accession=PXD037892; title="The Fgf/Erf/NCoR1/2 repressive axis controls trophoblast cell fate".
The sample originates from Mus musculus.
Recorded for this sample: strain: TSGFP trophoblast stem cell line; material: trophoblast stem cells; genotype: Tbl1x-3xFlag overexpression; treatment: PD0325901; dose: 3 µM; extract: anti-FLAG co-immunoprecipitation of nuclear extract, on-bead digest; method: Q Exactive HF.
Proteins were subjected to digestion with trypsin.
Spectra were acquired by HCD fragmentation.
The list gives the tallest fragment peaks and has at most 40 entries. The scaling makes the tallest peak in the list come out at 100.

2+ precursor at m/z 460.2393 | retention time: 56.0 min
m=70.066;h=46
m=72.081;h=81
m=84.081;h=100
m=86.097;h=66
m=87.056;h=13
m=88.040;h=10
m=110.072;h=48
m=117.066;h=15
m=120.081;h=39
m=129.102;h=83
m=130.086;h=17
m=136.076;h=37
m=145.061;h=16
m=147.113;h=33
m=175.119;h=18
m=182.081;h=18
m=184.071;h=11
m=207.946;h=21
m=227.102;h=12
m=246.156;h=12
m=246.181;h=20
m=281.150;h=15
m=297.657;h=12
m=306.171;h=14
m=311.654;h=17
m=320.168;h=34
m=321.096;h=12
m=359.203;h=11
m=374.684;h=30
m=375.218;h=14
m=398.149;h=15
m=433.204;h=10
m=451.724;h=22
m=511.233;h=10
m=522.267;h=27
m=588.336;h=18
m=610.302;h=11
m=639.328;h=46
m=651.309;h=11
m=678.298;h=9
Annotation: 182.08: y1 +Y, 281.15: y2 +V, 678.30: y5 +EMH, 639.33: b5, 320.17: b5++, 311.65: b5-NH3++, 451.72: prec-NH3++, 398.15: int EMH, 511.23: int LEMH, 72.08: V immonium, 84.08: K-NH3 immonium, 86.10: L/I immonium, 110.07: H immonium, 136.08: Y immonium
Leading candidate: KLEMHVY
How sure: moderate, 80%
Could also be: none close